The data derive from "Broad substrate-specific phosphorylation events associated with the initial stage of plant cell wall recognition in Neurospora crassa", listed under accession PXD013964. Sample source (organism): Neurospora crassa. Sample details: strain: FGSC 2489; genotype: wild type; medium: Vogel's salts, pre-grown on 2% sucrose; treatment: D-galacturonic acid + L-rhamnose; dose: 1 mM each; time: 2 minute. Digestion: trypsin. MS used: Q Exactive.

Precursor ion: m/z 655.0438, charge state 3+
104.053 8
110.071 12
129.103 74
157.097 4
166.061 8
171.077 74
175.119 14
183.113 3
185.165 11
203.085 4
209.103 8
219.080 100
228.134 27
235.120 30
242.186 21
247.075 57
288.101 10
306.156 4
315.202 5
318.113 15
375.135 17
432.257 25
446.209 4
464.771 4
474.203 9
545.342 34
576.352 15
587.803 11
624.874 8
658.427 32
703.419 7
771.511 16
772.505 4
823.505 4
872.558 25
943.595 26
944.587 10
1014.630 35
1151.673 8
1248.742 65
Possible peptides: {"DMAGVLKPHAATLLIGSIR": 0.99}
PTMs: none
Formula: C87H151N25O24S
Explained intensity: 83%
Taxon: Neurospora crassa
Measured neutral mass: 1962.110 Da
Order taken from the database: D1-M2, L6-K7, G16-I18
Assignments:
mz,ion
104.05,M immonium
110.07,H immonium
129.10,int. GV-CO
157.10,int. GV
175.12,y_1
203.09,int. MA
209.10,int. HA
219.08,a_2
228.13,int. AGV
235.12,int. PH
242.19,int. LK
247.08,b_2
306.16,int. PHA
318.11,b_3
375.14,b_4
432.26,y_4
446.21,a_5
474.20,b_5
545.34,y_5
576.35,y_11 2+
587.80,b_12-H2O 2+
624.87,y_12 2+
658.43,y_6
771.51,y_7
823.51,y_16 2+
872.56,y_8
943.60,y_9
1014.63,y_10
1248.74,y_12